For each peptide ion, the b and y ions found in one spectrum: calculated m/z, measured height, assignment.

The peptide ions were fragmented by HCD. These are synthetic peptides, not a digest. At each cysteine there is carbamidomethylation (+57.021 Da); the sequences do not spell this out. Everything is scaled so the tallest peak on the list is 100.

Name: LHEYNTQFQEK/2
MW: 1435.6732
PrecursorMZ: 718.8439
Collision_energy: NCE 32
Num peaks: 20
147.1128 8 y1
251.1503 100 b2
276.1554 11 y2
379.6770 2 b6^2
380.1928 42 b3
404.2140 10 y3
517.2405 2 b8^2
543.2562 6 b4
551.2824 22 y4
657.2991 5 b5
662.3018 57 y10^2
679.3409 7 y5
758.3468 4 b6
780.3887 10 y6
886.4053 7 b7
894.4316 16 y7
1033.4738 4 b8
1057.4949 36 y8
1161.5323 3 b9
1186.5375 58 y9

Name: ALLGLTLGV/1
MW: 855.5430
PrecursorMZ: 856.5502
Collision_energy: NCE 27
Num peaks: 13
175.1077 1 y2
185.1284 4 b2
288.1918 7 y3
298.2125 10 b3
355.2340 54 b4
389.2395 19 y4
468.3181 44 b5
502.3235 7 y5
559.3450 11 y6
569.3657 100 b6
672.4291 20 y7
682.4498 41 b7
739.4713 21 b8

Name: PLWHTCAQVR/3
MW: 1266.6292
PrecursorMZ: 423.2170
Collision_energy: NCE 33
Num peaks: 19
175.1190 30 y1
211.1441 12 b2
267.6448 12 b4^2
274.1874 9 y2
317.1605 3 y5^2
318.1686 3 b5^2
367.6843 2 y6^2
397.2234 5 b3
398.1840 2 b6^2
402.2459 14 y3
436.2138 75 y7^2
473.2831 47 y4
529.2534 19 y8^2
534.2823 7 b4
585.7955 13 y9^2
633.3137 59 y5
635.3300 4 b5
734.3614 100 y6
871.4203 34 y7

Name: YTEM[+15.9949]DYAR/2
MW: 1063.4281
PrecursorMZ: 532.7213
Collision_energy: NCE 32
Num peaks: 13
175.1190 19 y1
246.1561 25 y2
265.1183 34 b2
336.1445 5 y5^2
394.1609 4 b3
400.6658 7 y6^2
409.2194 40 y3
451.1896 15 y7^2
524.2463 55 y4
656.2232 2 b5
671.2817 61 y5
800.3243 100 y6
901.3720 58 y7

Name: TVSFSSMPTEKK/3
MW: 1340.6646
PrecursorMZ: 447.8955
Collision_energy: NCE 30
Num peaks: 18
147.1128 10 y1
201.1234 34 b2
275.2078 20 y2
288.1554 3 b3
301.6790 18 y5^2
367.1993 3 y6^2
404.2504 7 y3
410.7153 2 y7^2
454.2313 16 y8^2
505.2980 11 y4
527.7655 9 y9^2
571.2816 23 y10^2
602.3508 100 y5
620.8157 1 y11^2
733.3913 15 y6
820.4233 24 y7
907.4553 68 y8
1054.5238 3 y9